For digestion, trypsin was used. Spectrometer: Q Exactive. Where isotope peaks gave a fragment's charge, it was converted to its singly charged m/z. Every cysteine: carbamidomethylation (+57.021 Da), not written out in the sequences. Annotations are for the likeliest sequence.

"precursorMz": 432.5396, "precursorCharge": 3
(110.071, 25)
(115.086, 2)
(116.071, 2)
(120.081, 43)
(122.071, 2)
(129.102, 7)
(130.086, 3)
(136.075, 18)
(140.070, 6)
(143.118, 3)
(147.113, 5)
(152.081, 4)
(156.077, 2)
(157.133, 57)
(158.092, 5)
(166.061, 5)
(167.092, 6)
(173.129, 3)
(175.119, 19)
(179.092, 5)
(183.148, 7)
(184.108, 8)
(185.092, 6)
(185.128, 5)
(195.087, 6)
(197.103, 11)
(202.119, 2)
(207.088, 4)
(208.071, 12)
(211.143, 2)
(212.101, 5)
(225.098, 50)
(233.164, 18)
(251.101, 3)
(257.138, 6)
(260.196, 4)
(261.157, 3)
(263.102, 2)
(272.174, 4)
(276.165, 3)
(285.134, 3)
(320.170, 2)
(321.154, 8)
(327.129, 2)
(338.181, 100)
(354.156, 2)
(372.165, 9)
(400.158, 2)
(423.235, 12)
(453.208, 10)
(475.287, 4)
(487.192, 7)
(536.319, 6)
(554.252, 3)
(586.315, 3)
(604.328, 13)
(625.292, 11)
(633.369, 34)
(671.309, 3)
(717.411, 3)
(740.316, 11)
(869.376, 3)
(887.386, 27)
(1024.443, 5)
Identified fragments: y1 +R at 175.119, y2 +Y at 338.181, y3 +D at 453.208, y4 +T at 554.252, y5 +A at 625.292, y6 +D at 740.316, y7 +F at 887.386, y8 +H at 1024.443, b2 +AI at 185.128, b6 at 671.309, y1-17 at 158.092, y2-18 at 320.170, y2-17 at 321.154, y7-18 at 869.376, a2 at 157.133, SH-28 internal at 197.103, SH-18 internal at 207.088, SH internal at 225.098, HF-28 internal at 257.138, FD internal at 263.102, HF internal at 285.134, SHF-18 internal at 354.156, SHF internal at 372.165, HFD internal at 400.158, SHFD internal at 487.192, Imm-H at 110.071, Imm-F at 120.081, Imm-Y at 136.075
Plausible peptides:
* AISHFDATDYR | 99%
Formula: C57H82N16O19; Monoisotopic mass: 1294.5942 Da; Cleavages seen: 9 of 10; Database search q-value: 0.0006; Residues whose order the peaks leave open: A1-I2